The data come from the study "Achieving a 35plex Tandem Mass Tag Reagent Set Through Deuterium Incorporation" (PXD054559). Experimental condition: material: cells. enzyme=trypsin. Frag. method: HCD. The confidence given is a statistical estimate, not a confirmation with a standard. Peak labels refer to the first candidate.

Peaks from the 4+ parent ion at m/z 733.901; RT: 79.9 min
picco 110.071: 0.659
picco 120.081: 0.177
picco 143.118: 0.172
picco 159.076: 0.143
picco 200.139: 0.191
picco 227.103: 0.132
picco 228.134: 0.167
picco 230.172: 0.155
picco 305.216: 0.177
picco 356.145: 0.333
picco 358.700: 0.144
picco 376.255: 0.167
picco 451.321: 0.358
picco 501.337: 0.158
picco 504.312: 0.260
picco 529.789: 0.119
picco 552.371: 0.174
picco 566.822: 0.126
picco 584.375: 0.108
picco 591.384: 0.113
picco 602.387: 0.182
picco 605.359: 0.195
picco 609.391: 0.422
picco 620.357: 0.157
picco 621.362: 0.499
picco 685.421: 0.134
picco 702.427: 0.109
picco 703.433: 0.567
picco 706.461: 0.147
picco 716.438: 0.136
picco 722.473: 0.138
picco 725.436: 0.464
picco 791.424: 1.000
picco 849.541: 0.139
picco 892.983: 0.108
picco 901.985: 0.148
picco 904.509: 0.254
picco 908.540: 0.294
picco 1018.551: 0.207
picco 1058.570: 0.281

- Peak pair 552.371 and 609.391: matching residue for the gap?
  The gap comes to 57.020. The residue that fits is glycine (G), residue mass 57.021.

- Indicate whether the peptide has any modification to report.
  Modified: yes (a TMTpro tag on the N-terminus and a TMTpro tag on K22).

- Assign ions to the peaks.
  - 110.071: imm H
- 159.076: int. GT
- 200.139: int. IN-CO
- 228.134: int. IN
- 305.216: intact tag
- 376.255: b1
- 451.321: y1
- 504.312: b2
- 552.371: y2
- 591.384: y3-H2O
- 605.359: b3
- 609.391: y3
- 722.473: y4
- 791.424: b5
- 904.509: b6
- 908.540: y6
- 1018.551: b7

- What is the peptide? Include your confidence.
  [TMTpro]-AQTEGINISEEALNHLGEIGTK[TMTpro] - firm, 99%

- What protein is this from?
  RuvB-like 1 (RUVBL1, Q9Y265), residues 379 to 400.